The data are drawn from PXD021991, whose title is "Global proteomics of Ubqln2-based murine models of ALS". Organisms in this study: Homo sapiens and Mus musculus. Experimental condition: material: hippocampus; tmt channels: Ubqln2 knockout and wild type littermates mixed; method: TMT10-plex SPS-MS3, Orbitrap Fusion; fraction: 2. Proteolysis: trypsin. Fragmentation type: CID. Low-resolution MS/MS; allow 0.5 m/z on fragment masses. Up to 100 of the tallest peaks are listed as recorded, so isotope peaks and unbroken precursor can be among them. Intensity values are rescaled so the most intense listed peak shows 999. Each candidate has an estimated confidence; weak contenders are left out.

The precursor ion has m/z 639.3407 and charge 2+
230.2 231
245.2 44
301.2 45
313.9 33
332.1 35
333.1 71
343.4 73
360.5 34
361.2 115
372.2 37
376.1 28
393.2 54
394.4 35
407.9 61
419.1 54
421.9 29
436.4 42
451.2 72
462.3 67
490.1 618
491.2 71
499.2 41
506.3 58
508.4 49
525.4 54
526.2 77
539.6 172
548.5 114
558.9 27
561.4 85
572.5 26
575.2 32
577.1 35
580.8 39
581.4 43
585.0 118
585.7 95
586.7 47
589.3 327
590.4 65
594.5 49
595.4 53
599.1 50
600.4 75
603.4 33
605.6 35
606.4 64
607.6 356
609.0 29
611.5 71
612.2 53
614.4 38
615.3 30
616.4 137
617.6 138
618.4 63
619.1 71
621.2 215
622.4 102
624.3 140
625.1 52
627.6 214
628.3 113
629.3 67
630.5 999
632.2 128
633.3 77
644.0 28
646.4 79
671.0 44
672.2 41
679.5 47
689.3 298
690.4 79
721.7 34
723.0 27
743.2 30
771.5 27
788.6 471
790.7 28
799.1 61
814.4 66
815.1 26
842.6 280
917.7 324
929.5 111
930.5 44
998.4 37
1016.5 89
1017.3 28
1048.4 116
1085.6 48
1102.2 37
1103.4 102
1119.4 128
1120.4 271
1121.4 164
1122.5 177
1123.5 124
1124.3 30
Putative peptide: (tmt)-MEVGPVSSSR, probability 99%
Mods: a TMT 6/10/11-plex tag on the N-terminus | Molecular formula: C50[13C]4H93N14[15N]O18S | Error: +1.6 ppm | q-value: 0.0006 | Protein's organism: Mus musculus
Peak identities: y4 = 436.4; y6 = 632.2; y7 = 689.3; y8 = 788.6; y9 = 917.7; b1 = 361.2; b2 = 490.1; b3 = 589.3; b4 = 646.4; b6 = 842.6; b7 = 929.5; b8 = 1016.5; b9 = 1103.4; y4-NH3 = 419.1; y6-H2O = 614.4; b4-H2O = 628.3; b8-H2O = 998.4; b9-H2O = 1085.6; a1 = 333.1; a2 = 462.3; a3 = 561.4; a4 = 618.4; precursor-H2O++ = 630.5; b2 isotope = 491.2; b3 isotope = 590.4; y7 isotope = 690.4; b7 isotope = 930.5; b8 isotope = 1017.3